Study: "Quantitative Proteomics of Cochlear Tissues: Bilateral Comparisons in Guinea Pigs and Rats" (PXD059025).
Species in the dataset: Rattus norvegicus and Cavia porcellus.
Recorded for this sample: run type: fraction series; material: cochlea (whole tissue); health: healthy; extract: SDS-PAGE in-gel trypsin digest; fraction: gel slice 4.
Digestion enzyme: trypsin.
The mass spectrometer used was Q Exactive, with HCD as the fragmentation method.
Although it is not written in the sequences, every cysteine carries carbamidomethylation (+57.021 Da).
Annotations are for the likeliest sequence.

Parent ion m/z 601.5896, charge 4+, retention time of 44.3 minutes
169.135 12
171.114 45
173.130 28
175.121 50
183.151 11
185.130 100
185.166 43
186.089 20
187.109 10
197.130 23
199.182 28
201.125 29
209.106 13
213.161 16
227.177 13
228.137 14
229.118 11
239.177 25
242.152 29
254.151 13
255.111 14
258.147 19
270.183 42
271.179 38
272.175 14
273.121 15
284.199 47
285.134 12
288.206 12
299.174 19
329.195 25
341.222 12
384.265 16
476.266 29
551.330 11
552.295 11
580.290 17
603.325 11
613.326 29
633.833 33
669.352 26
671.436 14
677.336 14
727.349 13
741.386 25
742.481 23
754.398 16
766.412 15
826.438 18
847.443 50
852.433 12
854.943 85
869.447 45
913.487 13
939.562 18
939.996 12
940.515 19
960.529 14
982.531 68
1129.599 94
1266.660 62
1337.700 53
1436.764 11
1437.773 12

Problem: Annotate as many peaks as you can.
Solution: 175.121 (y1), 272.175 (y2), 329.195 (y3), 476.266 (y4), 613.326 (y5), 741.386 (y6), 869.447 (y7), 982.531 (y8), 1129.599 (y9), 1266.660 (y10), 633.833 (y10 2+), 1337.700 (y11), 669.352 (y11 2+), 1436.764 (y12), 826.438 (y15 2+), 854.943 (y16 2+), 939.996 (y18 2+), 185.130 (b2), 284.199 (b3), 171.114 (internal AV), 185.166 (internal VI-CO), 186.089 (internal GAG), 209.106 (internal AH), 213.161 (internal VI), 228.137 (internal GIG), 242.152 (internal LQ), 258.147 (internal SAV), 270.183 (internal VIG), 273.121 (internal GGSA), 299.174 (internal IGAG), 341.222 (internal AVIG), 1437.773 (y12 isotope)

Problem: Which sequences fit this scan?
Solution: IAVIGAGIGGSAVAHFLQQHFGPR
Confidence: 99%

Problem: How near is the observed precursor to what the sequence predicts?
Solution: Error +13.4 ppm vs. calculated m/z 601.5816.

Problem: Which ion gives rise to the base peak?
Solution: The ion at m/z 185.130 is b2, corresponding to the first 2 residues (IA), charge 1+.

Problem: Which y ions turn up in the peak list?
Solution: y1, y2, y3, y4, y5, y6, y7, y8, y9, y10, y11, y12, y15, y16 and y18.

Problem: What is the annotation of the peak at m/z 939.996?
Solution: For m/z 939.996, the assignment is y18 2+: the last 18 residues (GIGGSAVAHFLQQHFGPR), charge 2+.